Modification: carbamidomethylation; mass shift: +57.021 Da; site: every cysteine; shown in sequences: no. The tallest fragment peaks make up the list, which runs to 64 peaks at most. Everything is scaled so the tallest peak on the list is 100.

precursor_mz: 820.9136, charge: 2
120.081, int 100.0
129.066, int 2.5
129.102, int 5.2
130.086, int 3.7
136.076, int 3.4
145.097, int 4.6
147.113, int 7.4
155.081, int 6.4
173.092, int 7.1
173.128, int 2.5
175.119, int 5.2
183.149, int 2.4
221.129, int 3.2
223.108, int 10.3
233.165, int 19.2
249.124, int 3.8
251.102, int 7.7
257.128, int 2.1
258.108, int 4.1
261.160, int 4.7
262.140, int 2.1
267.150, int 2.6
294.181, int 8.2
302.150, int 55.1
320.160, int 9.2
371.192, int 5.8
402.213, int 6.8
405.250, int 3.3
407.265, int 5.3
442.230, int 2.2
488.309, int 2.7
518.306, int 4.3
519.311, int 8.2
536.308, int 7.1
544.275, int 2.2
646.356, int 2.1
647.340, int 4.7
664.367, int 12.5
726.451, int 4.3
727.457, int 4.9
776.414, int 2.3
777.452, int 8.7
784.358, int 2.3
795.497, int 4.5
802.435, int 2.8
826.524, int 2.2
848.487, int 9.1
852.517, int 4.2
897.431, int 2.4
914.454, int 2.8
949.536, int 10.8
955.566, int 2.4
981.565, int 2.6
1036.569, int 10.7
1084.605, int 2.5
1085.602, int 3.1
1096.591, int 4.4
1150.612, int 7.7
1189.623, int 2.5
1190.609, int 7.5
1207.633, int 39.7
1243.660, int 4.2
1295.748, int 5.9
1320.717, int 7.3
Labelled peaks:
y1+: 147.11
y2+: 262.14
y4+: 488.31
y7+: 795.50
y8+: 852.52
y9+: 981.57
y10+: 1096.59
y11+: 1243.66
b2+: 251.10
y1-H2O+: 129.10
y1-NH3+: 130.09
a2+: 223.11
imm. F: 120.08
imm. Y: 136.08
Sequence: SYFFDEGPPILLDK, very high, 98%
Mods: none
Monoisotopic mass: 1639.8134 Da
Precursor error: -0.4 ppm
Intensity explained: 32%
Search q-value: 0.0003
Peptide ends: one end was not made by the enzyme
Order not shown by the fragments: S1-Y2, P8-I10

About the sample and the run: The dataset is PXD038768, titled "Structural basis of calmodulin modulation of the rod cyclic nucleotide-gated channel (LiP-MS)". Material from Bos taurus was analysed. Sample conditions: material: rod outer segment membranes. Protein digestion was performed with trypsin. Mass spectrometer Orbitrap Exploris 480, fragmentation HCD.